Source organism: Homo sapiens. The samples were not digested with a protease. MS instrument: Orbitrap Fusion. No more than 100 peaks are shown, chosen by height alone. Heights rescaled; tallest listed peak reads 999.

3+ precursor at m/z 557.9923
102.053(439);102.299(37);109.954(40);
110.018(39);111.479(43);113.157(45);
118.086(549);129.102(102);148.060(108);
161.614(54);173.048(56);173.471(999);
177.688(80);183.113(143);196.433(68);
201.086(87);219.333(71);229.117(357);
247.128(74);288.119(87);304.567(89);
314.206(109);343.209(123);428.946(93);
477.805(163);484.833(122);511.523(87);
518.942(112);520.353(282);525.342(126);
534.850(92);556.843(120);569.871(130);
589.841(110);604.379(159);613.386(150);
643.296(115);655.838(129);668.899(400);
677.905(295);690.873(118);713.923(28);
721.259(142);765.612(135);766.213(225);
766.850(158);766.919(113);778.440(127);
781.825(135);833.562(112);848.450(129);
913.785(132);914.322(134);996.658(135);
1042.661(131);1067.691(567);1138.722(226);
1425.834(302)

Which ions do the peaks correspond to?
118.086 [y1 +V] | 247.128 [y2 +E] | 343.209 [b3 +SVR] | 996.658 [b9] | 1067.691 [b10 +A] | 1138.722 [b11 +A] | 569.871 [b11++] | 613.386 [b12++ +S] | 677.905 [b13++ +E] | 1425.834 [b14 +A] | 229.117 [y2-H2O] | 525.342 [b10-H2O++] | 604.379 [b12-H2O++] | 668.899 [b13-H2O++] | 288.119 [internal ASE] | 314.206 [internal SLL] | 102.053 [imm. E]

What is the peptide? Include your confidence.
SVRKIVSLLAASEAEV 99%

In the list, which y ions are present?
y1 and y2.

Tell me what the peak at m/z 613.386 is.
m/z 613.386 represents b12++, namely the first 12 residues (SVRKIVSLLAAS), charge 2+.

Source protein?
Legumain (LGMN, Q99538), residues 348 to 363.

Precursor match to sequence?
The error is -1.0 ppm, given a calculated m/z of 557.9928.